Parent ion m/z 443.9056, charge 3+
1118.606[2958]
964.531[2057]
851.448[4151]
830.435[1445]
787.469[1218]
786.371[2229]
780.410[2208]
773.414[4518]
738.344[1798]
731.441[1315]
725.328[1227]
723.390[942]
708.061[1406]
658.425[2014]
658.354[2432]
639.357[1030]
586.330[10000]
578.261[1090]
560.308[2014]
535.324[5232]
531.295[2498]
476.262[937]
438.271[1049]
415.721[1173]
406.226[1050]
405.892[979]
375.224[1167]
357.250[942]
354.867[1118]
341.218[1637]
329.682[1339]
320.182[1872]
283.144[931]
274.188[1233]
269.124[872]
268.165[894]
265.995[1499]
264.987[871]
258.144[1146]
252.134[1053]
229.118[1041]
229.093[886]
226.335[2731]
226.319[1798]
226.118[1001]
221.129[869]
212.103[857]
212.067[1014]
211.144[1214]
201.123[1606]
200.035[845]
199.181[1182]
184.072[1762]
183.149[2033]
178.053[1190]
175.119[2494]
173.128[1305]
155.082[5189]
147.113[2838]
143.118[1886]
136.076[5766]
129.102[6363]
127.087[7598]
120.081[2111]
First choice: GGPGPLAGHPQVSR
Reliability: high
Monoisotopic mass: 1328.6949 Da | Mass error: +0.0 ppm | Cleavages seen: 9 of 13 | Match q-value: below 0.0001 | From protein: Protein transport protein Sec31A (Sec31a, Q9Z2Q1) | Protein positions: 812-825 | Organism: Rattus norvegicus | Stretches of unproven order: P10-S13
Fragment matches:
1118.606[2958] = y11
964.531[2057] = y9
851.448[4151] = y8
830.435[1445] = n/a
787.469[1218] = n/a
786.371[2229] = n/a
780.410[2208] = y7
773.414[4518] = n/a
738.344[1798] = n/a
731.441[1315] = n/a
725.328[1227] = n/a
723.390[942] = y6
708.061[1406] = n/a
658.425[2014] = n/a
658.354[2432] = n/a
639.357[1030] = n/a
586.330[10000] = y5
578.261[1090] = n/a
560.308[2014] = n/a
535.324[5232] = n/a
531.295[2498] = y10++
476.262[937] = PLAGH internal
438.271[1049] = n/a
415.721[1173] = n/a
406.226[1050] = y12+++ isotope
405.892[979] = y12+++
375.224[1167] = n/a
357.250[942] = n/a
354.867[1118] = n/a
341.218[1637] = n/a
329.682[1339] = n/a
320.182[1872] = n/a
283.144[931] = n/a
274.188[1233] = n/a
269.124[872] = b4
268.165[894] = GPL internal
265.995[1499] = n/a
264.987[871] = n/a
258.144[1146] = n/a
252.134[1053] = PGP internal
229.118[1041] = n/a
229.093[886] = n/a
226.335[2731] = n/a
226.319[1798] = n/a
226.118[1001] = n/a
221.129[869] = n/a
212.103[857] = b3
212.067[1014] = n/a
211.144[1214] = n/a
201.123[1606] = n/a
200.035[845] = n/a
199.181[1182] = n/a
184.072[1762] = n/a
183.149[2033] = n/a
178.053[1190] = n/a
175.119[2494] = y1
173.128[1305] = n/a
155.082[5189] = n/a
147.113[2838] = n/a
143.118[1886] = n/a
136.076[5766] = n/a
129.102[6363] = n/a
127.087[7598] = n/a
120.081[2111] = n/a

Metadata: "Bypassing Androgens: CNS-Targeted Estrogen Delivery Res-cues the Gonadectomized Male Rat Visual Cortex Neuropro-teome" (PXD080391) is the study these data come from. The sample originates from Rattus norvegicus. The sample: strain: Brown Norway; material: visual cortex. Digestion: trypsin. The instrument in this experiment was Orbitrap Exploris 480.